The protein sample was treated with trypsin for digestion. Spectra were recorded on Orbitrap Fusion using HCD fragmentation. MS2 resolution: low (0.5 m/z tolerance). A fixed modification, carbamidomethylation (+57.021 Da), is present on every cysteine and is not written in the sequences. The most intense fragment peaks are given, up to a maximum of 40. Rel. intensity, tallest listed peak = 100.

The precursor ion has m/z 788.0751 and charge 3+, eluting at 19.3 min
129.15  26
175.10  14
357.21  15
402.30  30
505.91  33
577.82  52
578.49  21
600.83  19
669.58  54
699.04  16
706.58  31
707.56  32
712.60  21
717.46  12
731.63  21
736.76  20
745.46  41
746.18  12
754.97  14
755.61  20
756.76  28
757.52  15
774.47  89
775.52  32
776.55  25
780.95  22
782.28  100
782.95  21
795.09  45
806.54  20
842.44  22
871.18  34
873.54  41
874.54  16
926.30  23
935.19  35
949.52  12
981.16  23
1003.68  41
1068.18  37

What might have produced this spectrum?
VKEHQEVVGSDGSHVGTVDKVR
Certainty: secure
Competing matches: nothing close

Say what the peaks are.
782.28 (precursor-18^3); 774.47 (y7); 669.58 (y19^3); 577.82 (y11^2); 795.09 (b15^2); 745.46 (b14^2); 873.54 (y8); 1003.68 (y19^2); 1068.18 (y20^2); 935.19 (y18^2); 871.18 (y17^2); 505.91 (y9^2); 775.52 (y7 13C); 707.56 (y14^2); 402.30 (y3); 756.76 (y15^2); 981.16 (b19^2); 712.60 (y20^3); 806.54 (y16^2); 736.76 (b14-18^2 or b14-17^2); 874.54 (y8 13C); 357.21 (b3); 175.10 (y1); 949.52 (b8); 717.46 (y6)

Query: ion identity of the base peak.
The signal at m/z 782.28 is annotated precursor-18^3: the whole peptide after loss of water.

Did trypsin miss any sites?
2 in total, after K2 and K20.

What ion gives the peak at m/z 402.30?
m/z 402.30 is assigned as y3, that is, the last 3 residues (KVR), charge 1+.

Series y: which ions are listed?
y1, y3, y6, y7, y8, y9, y11, y14, y15, y16, y17, y18, y19 and y20.